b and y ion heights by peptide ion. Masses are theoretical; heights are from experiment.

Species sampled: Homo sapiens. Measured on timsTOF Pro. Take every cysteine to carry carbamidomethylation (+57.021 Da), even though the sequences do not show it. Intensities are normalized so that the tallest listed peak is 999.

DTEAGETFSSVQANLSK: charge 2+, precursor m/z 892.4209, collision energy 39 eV
[
> 1367.680:312 "y13"
> 1181.616:392 "y11"
> 1080.568:80 "y10"
> 933.500:553 "y9"
> 851.342:749 "b8"
> 846.468:535 "y8"
> 759.436:544 "y7"
> 704.273:669 "b7"
> 660.367:865 "y6"
> 603.226:544 "b6"
> 532.309:856 "y5"
> 474.183:464 "b5"
> 417.162:945 "b4"
> 347.229:80 "y3"
> 346.124:999 "b3"
]

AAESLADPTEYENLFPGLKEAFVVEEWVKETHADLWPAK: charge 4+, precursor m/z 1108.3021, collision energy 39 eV
[
> 1296.647:999 "b24^2"
> 1192.600:891 "y20^2"
> 1148.511:666 "b11"
> 985.447:578 "b10"
> 729.393:548 "y6"
> 697.875:842 "y12^2"
> 658.304:646 "b7"
> 614.366:401 "y5"
> 543.277:539 "b6"
> 472.240:813 "b5"
]

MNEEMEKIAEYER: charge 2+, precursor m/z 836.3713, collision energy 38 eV
[
> 1205.518:242 "b10"
> 1168.567:343 "y9"
> 1076.475:504 "b9"
> 1005.438:999 "b8"
> 908.484:838 "y7"
> 892.354:394 "b7"
> 780.389:596 "y6"
> 667.305:848 "y5"
> 596.267:656 "y4"
> 504.176:484 "b4"
> 467.225:666 "y3"
> 375.133:737 "b3"
]